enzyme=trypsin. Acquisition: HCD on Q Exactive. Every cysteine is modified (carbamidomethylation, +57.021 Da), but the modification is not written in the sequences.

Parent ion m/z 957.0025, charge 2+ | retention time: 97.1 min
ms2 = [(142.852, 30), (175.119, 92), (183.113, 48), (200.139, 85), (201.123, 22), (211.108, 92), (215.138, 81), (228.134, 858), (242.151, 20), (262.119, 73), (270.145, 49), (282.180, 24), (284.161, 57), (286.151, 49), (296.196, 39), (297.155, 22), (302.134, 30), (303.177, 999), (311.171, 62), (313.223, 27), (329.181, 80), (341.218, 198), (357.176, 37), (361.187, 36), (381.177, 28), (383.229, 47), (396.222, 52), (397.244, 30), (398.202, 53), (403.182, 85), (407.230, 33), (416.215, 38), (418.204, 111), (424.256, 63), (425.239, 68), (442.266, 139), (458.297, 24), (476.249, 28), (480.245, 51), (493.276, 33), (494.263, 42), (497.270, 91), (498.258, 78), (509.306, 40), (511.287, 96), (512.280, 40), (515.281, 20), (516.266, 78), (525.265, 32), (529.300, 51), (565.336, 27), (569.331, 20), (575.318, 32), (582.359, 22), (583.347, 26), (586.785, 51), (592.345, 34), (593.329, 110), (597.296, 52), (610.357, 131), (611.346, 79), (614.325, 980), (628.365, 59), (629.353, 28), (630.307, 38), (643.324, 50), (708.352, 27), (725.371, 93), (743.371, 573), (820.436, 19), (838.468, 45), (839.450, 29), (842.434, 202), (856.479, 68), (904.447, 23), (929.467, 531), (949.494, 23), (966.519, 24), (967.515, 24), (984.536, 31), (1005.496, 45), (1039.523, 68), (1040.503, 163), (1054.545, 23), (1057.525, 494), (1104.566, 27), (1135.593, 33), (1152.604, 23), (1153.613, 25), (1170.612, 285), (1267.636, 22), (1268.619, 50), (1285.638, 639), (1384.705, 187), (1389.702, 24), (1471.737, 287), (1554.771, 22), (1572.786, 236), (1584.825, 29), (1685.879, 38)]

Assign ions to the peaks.
y1 = 175.119, y2 = 303.177, y3 = 418.204, y5 = 614.325, y6 = 743.371, y7 = 842.434, y8 = 929.467, y9 = 1057.525, y10 = 1170.612, y11 = 1285.638, y11^2+ = 643.324, y12 = 1384.705, y13 = 1471.737, y14 = 1572.786, y15 = 1685.879, b2 = 228.134, b3 = 341.218, b4 = 442.266, b5 = 529.300, b6 = 628.365, b8 = 856.479, b9 = 984.536, y2-17 = 286.151, y5-17 = 597.296, y9-18 = 1039.523, y9-17 = 1040.503, y11-18 = 1267.636, y11-17 = 1268.619, y14-18 = 1554.771, b2-17 = 211.108, b4-18 = 424.256, b4-17 = 425.239, b5-18 = 511.287, b6-18 = 610.357, b6-17 = 611.346, b8-18 = 838.468, b8-17 = 839.450, b9-18 = 966.519, b9-17 = 967.515, b10-17 = 1054.545, b11-17 = 1153.613, a2 = 200.139, a3 = 313.223, int IT = 215.138, int IQ = 242.151, int SVD = 302.134, int NIT-18 = 311.171, int NIT = 329.181, int DIQ = 357.176, int TSVD = 403.182, int NITS = 416.215

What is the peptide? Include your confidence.
LNITSVDIQSVEPVDQR
Probability correct: 0.99

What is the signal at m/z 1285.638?
What appears at m/z 1285.638 is y11, namely the last 11 residues (DIQSVEPVDQR), charge 1+.

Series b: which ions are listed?
b2, b3, b4, b5, b6, b8 and b9.

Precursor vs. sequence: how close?
m/z (calc) = 957.0024; error = +0.1 ppm.

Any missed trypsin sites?
No.